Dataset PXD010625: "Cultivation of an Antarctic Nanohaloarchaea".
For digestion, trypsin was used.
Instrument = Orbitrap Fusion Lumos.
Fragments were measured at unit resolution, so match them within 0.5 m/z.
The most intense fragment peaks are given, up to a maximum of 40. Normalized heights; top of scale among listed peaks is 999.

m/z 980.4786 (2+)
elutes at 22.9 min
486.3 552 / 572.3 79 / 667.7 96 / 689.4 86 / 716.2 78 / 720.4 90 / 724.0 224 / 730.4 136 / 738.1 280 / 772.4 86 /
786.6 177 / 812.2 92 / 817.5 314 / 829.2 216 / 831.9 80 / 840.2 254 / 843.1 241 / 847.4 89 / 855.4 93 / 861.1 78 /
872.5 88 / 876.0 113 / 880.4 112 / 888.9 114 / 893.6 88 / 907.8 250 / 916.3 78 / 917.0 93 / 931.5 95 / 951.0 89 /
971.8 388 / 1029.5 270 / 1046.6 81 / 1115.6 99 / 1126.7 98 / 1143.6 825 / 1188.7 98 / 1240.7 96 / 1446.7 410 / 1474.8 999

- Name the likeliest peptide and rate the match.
  SQLGDRDGAENPPHPIEK
Estimated probability: 0.99

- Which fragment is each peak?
  486.3	y4
572.3	b11 2+
720.4	y6
730.4	y13 2+
738.1	b14 2+
772.4	b7
786.6	b15 2+
817.5	y7
843.1	b16 2+
931.5	y8
971.8	parent-H2O 2+
1029.5	b10
1143.6	b11
1188.7	y11
1240.7	b12
1446.7	a14
1474.8	b14

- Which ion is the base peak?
  The ion b14 accounts for m/z 1474.8: the first 14 residues (SQLGDRDGAENPPH), charge 1+.

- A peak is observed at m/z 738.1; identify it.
  m/z 738.1 = b14 2+; the first 14 residues (SQLGDRDGAENPPH), charge 2+.